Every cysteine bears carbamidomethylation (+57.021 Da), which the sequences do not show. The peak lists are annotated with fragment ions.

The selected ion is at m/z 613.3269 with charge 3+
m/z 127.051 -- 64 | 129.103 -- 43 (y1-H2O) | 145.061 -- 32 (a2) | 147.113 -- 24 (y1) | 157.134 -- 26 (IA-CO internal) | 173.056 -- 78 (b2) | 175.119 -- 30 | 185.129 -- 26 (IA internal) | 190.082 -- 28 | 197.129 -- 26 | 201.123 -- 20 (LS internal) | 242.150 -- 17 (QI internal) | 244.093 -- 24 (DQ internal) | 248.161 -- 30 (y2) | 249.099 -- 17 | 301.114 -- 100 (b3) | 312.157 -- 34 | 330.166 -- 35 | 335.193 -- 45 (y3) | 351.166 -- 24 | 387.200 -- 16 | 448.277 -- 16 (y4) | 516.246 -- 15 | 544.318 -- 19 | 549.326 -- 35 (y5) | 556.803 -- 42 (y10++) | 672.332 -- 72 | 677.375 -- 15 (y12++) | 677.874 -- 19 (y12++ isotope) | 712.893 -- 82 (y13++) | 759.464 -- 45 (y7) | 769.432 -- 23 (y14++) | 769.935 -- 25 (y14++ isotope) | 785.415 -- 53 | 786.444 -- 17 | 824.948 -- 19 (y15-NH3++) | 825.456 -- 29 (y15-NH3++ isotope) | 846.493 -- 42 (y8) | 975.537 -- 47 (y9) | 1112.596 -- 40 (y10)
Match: GDQIAIQHESPITLSTK [confident]
Elemental formula: C79H132N22O28
Theoretical neutral mass: 1836.9581 Da
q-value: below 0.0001
Protein match: Propionyl-CoA synthetase (Pden_2225, A1B473)
Stretches of unproven order: G1-D2, I6-Q7, P11-I12

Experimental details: Sample origin: Paracoccus denitrificans PD1222. The study asks how marine Proteobacteria assimilate glyoxylate derived from glycolate, and proposes the β-hydroxyaspartate cycle. The proteome of Paracoccus denitrificans grown on glycolate was compared with growth on succinate, with four replicate cultures per carbon source. Sample details: strain: PD1222; material: cells; time: mid-exponential phase; extract: SDS lysate, tryptic peptides (SP3). Proteins were cut into peptides with trypsin. Measured on Q Exactive.